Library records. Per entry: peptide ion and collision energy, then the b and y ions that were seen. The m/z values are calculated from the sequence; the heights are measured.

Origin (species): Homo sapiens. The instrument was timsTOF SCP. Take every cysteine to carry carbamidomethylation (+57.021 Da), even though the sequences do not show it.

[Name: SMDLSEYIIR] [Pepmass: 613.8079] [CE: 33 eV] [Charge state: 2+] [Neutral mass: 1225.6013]
      m/z     Abund     label
  334.107       944        b3
  401.287       605        y3
  564.350       605        y4
  693.393       440        y5
  780.425       999        y6
  893.509       825        y7
 1008.536       321        y8

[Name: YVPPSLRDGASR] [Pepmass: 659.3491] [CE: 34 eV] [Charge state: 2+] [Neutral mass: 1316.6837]
      m/z     Abund     label
  390.210       726        y4
  457.245       479        b4
  505.237       330        y5
  657.361       726        b6
  661.338       999        y6
  813.462       405        b7
  928.489       776        b8
  958.506       413        y9
 1055.559       826       y10
 1056.547       471       b10

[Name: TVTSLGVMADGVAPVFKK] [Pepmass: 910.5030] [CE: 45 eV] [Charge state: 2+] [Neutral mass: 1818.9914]
      m/z     Abund     label
  389.203       565        b4
  502.287       999        b5
  559.309       802        b6
  618.397       737        y5
  658.377       540        b7
  689.434       794        y6
  845.524        82        y8
  960.551       532        y9
  975.482       369       b10
 1031.588       336       y10
 1162.629       483       y11
 1261.697       720       y12
 1318.719       360       y13

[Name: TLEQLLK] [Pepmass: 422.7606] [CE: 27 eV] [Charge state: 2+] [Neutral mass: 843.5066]
      m/z     Abund     label
  260.197       390        y2
  344.182       645        b3
  472.240       654        b4
  501.340       445        y4
  585.324       572        b5
  630.382       999        y5

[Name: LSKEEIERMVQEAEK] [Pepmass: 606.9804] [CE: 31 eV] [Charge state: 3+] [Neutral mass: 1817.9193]
      m/z     Abund     label
  347.193       492        y3
  476.235       778        y4
  560.277       763      y9++
  608.324       614     b10++
  616.819       628     y10++
  681.340       742     y11++
  700.388       535        b6
  703.362       507        y6
  736.874       771     b12++
  745.861       557     y12++
  772.393       628     b13++
  809.909       999     y13++
  829.430       450        b7
  834.403       150        y7
  836.914       678     b14++
  853.425       628     y14++
 1119.546       264        y9

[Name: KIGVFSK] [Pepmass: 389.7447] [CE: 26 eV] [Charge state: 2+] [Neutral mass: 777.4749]
      m/z     Abund     label
  234.145       275        y2
  299.208       282        b3
  381.213       557        y3
  480.282       376        y4
  537.303       999        y5
  545.345       418        b5
  632.377       198        b6
  650.387       954        y6

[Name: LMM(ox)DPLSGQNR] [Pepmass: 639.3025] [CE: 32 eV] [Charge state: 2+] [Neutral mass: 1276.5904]
      m/z     Abund     label
  289.162       609        y2
  392.167       619        b3
  474.242       695        y4
  507.194       790        b4
  561.274       999        y5
  674.358       885        y6
  771.411       790        y7
  886.438       752        y8
 1033.473       504        y9
 1103.486        86       b10

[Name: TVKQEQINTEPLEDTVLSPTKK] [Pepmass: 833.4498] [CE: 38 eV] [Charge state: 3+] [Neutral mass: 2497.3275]
      m/z     Abund     label
  329.218       320        b3
  357.693       270      b6++
  437.274       298      y8++
  457.277       151        b4
  473.308       201        y4
  521.780        40      b9++
  559.309       525     y10++
  560.340       198        y5
  586.301       370     b10++
  586.320       259        b5
  664.377       999     y12++
  673.424       500        y6
  714.378       305        b6
  755.891       194     b13++
  772.493       248        y7
  813.404       295     b14++
  827.462       406        b7
  836.444       273     y15++
  873.540       190        y8
  892.986       554     y16++
  988.567        75        y9
 1021.536       331     y18++
 1117.610        32       y10
 1171.595       205       b10

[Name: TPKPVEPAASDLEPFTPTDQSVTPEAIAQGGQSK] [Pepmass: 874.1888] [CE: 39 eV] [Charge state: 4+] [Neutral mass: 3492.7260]
      m/z     Abund     label
  410.732       939      b8++
  446.250       819      b9++
  476.246       616        y5
  543.283       658     y11++
  547.280       664     b11++
  593.807       634     y12++
  604.305       383        y6
  643.341       371     y13++
  652.366       443        b6
  668.343       999     b13++
  675.342       497        y7
  750.886       748     y15++
  788.426       539        y8
  820.456       281        b8
 1061.521       371     b20++
 1080.034       610     y21++
 1085.559       275       y11
 1093.552       359       b11
 1186.606       329       y12
 1335.679        54       b13

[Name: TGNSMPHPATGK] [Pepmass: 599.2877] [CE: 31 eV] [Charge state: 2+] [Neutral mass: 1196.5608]
      m/z     Abund     label
  204.134       729        y2
  273.119       639        b3
  305.182       693        y3
  360.151       693        b4
  376.219       549        y4
  473.272       999        y5
  491.192       846        b5
  610.331       216        y6
  707.383       990        y7
  725.304       621        b7
  838.424       819        y8
  925.456       594        y9
  994.441       621       b10
 1039.499       738       y10